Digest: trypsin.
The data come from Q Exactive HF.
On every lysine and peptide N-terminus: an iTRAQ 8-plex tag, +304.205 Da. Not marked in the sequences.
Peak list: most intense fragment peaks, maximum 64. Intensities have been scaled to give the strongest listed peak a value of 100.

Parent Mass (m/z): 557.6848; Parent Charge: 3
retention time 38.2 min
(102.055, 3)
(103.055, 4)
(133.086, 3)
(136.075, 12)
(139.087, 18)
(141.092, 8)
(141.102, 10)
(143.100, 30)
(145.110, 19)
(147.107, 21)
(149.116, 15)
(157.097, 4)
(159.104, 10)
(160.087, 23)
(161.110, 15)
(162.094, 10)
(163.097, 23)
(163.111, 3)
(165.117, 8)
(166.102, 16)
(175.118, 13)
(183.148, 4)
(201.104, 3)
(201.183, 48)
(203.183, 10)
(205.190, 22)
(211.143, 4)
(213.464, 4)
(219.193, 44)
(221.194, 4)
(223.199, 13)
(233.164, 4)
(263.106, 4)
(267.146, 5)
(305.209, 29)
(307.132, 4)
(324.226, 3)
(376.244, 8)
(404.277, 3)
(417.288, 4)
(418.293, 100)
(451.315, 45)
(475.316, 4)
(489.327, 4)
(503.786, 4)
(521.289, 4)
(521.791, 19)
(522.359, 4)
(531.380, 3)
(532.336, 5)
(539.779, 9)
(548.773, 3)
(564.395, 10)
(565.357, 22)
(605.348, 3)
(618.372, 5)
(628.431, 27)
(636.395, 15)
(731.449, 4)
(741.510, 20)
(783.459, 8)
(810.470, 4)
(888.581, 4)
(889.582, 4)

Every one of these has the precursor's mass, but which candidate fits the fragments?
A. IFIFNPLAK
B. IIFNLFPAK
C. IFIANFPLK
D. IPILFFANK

(D)
Ion types: b and y; matched: 4 for A, 4 for B, 4 for C and 8 for D.

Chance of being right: 0.99
Fragment assignments: 418.293 b1, 451.315 y1, 305.209 tag ion, 628.431 b3, 565.357 y2, 741.510 b4, 636.395 y3, 783.459 y4, 889.582 b5 isotope, 888.581 b5, 324.226 PIL internal